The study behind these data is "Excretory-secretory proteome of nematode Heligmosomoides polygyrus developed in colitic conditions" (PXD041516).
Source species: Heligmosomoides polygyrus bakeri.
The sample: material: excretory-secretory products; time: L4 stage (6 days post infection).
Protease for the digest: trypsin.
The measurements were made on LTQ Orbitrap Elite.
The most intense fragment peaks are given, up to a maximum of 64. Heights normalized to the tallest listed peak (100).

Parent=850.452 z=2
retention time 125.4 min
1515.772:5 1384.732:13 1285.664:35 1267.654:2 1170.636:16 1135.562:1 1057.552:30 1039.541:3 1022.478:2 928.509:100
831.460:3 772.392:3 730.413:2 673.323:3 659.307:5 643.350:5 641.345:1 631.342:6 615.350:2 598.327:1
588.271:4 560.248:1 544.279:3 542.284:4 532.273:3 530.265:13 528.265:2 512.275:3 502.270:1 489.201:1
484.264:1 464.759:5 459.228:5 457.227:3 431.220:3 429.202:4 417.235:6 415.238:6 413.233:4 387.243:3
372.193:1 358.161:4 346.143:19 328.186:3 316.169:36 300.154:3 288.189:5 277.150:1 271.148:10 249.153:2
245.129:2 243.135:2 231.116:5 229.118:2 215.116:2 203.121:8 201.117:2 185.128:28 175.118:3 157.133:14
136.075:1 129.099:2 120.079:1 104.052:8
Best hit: AIMVDLEPTVVDEIR
Confidence: 99%
Formula: C74H126N18O25S
Calculated monoisotopic mass: 1698.8862 Da
Explained intensity: 83%
Backbone bonds with an ion: 11 of 14
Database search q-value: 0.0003
Species: Heligmosomoides polygyrus
Order not shown by the fragments: A1-I2, D12-I14
Annotation: M immonium at 104.052 | a2 at 157.133 | y1 at 175.118 | b2 at 185.128 | int. MV-28 at 203.121 | int. DL at 229.118 | int. MV at 231.116 | int. LE at 243.135 | b3 at 316.169 | int. VDL at 328.186 | int. MVD at 346.143 | int. DLE at 358.161 | a4 at 387.243 | b4 at 415.238 | int. VDLE at 457.227 | int. IMVD at 459.228 | y8(2+) at 464.759 | a5 at 502.270 | int. PTVVD at 512.275 | b5 at 530.265 | y4 at 532.273 | a6 at 615.350 | y5 at 631.342 | b6 at 643.350 | y6 at 730.413 | b7 at 772.392 | y7 at 831.460 | y8 at 928.509 | y9-18 at 1039.541 | y9 at 1057.552 | y10 at 1170.636 | y11-18 at 1267.654 | y11 at 1285.664 | y12 at 1384.732 | y13 at 1515.772